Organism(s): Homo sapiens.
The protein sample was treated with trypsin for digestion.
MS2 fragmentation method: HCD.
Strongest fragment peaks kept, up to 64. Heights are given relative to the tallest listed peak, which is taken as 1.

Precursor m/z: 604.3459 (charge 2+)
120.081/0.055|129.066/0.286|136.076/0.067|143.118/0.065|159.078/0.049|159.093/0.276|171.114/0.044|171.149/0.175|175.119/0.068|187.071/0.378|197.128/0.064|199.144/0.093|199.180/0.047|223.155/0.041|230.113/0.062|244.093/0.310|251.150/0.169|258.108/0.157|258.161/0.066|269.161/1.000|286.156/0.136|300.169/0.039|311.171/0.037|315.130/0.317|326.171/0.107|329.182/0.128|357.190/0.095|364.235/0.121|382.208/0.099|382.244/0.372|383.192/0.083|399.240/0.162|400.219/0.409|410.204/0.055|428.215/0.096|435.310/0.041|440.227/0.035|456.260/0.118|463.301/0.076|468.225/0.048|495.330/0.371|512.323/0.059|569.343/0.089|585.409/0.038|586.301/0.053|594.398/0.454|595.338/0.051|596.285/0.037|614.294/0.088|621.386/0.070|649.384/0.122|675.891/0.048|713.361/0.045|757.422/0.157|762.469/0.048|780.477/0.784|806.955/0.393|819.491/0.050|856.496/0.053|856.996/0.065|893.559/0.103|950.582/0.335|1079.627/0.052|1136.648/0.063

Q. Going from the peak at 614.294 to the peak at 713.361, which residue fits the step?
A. Difference 99.067, in line with valine (V) (residue mass 99.068).

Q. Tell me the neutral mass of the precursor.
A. 1206.677 Da. Working: subtract the proton mass 1.00728 from the m/z, then multiply by 2.

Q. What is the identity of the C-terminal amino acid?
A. Residue: leucine or isoleucine (L/I).

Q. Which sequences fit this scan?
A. AGEGLWVILHL - 99%

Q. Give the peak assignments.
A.
m/z 129.066: b2
m/z 143.118: internal GL-CO
m/z 159.078: internal GE-CO
m/z 159.093: immonium W
m/z 171.114: internal GL
m/z 187.071: internal GE
m/z 230.113: a3
m/z 244.093: internal GEG
m/z 251.150: y2-H2O
m/z 258.108: b3
m/z 258.161: internal WV-CO
m/z 269.161: y2
m/z 286.156: internal WV
m/z 300.169: internal LW
m/z 315.130: b4
m/z 357.190: internal GLW
m/z 364.235: y3-H2O
m/z 382.244: y3
m/z 399.240: internal LWV
m/z 400.219: a5
m/z 410.204: b5-H2O
m/z 428.215: b5
m/z 456.260: internal GLWV
m/z 463.301: internal VILH
m/z 495.330: y4
m/z 512.323: internal LWVI
m/z 586.301: a6
m/z 594.398: y5
m/z 595.338: precursor-H2O^2
m/z 596.285: b6-H2O
m/z 614.294: b6
m/z 713.361: b7
m/z 780.477: y6
m/z 893.559: y7
m/z 950.582: y8
m/z 1079.627: y9
m/z 1136.648: y10

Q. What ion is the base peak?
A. The m/z 269.161 peak is y2, meaning the last 2 residues (HL), charge 1+.

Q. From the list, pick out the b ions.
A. b2, b3, b4, b5, b6 and b7.

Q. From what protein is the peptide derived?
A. Phosducin-like protein 3 (PDCL3, Q9H2J4), residues 109 to 119.